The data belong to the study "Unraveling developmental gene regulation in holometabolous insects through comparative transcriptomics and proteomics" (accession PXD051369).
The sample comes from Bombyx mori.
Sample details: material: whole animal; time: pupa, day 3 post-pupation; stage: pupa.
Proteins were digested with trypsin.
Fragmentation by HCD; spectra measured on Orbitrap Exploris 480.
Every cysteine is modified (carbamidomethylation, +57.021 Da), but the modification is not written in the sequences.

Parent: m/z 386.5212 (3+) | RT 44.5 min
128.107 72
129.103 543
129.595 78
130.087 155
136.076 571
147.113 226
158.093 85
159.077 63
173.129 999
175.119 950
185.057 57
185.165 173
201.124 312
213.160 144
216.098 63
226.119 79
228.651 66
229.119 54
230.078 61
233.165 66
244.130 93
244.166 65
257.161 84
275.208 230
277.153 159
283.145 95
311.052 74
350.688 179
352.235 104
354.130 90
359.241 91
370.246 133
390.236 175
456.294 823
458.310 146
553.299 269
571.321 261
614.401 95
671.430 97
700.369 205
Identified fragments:
147.113	y(1) +K
275.208	y(2) +K
390.236	y(3) +D
553.299	y(4) +Y
277.153	y(4)(2+)
700.369	y(5) +F
350.688	y(5)(2+)
230.078	b(2) +ND
129.103	y(1)-H2O
130.087	y(1)-NH3
129.595	y(2)-NH3(2+)
136.076	immonium Y
Putative peptide: NDDLFYDKK [99%]
Elemental formula: C52H76N12O18; Calculated mass: 1156.5401 Da; Mass error: +1.5 ppm; Bonds covered: 6 of 8; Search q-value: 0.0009; Taxon: Bombyx mori; Measured neutral mass: 1156.542 Da; Cleavage: one end was not made by the enzyme